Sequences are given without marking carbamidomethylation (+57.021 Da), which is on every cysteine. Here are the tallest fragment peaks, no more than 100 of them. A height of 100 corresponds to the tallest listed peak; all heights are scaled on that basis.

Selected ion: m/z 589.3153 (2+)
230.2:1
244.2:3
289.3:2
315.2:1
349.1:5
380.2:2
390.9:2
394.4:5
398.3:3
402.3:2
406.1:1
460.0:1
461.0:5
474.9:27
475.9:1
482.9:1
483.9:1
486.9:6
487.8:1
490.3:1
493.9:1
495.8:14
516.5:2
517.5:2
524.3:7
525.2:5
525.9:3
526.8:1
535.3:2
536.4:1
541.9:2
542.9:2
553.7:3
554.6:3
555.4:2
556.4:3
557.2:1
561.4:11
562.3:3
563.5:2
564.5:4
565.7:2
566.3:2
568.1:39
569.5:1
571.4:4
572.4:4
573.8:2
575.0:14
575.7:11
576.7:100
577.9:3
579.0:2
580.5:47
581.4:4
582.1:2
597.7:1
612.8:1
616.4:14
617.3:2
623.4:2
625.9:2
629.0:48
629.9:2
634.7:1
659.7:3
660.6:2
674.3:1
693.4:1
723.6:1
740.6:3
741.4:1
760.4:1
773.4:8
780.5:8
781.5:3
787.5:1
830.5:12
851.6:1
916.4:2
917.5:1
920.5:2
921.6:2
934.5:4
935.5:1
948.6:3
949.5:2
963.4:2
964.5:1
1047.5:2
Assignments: y2+ = 244.2, b5-H2O+ = 380.2, y8++ = 390.9, b5+ = 398.3, y10++ = 474.9, y5+ = 555.4, precursor-H2O++ = 580.5, b8+ = 623.4, y8+ = 780.5, y8+ M+1 = 781.5, b11+ = 934.5, b11+ M+1 = 935.5, y10+ = 948.6, y10+ M+1 = 949.5
Plausible peptides: {"GATPAPGAPVDPK": "95%"}
Calculated mass: 1176.6139 Da | Mass error: +1.8 ppm | Bonds covered: 4 of 12 | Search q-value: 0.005

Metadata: This sample is of Chlamydomonas reinhardtii origin. Native lysis (liquid N2 grinding, freeze-thaw, NP40 buffer, sonication) or CelLytic PN nuclear extraction; SEC (BioSep-SEC-s4000) or mixed-bed ion exchange (PolyWAX-PolyWAX-PolyCAT); trypsin digestion (SP3 or in solution); C18 desalting; 75 min topspeed CID LC-MS/MS on Orbitrap Fusion or Fusion Lumos. Sample conditions: run type: fraction series; strain: UTEX 2337 (cell wall-less); material: whole cells; extract: nuclear extract (CelLytic PN kit); method: size exclusion fractionation (BioSep-SEC-s4000), Orbitrap Fusion; fraction: 27. Cleavage enzyme: trypsin. The fragment scans are low resolution (about ±0.5 m/z).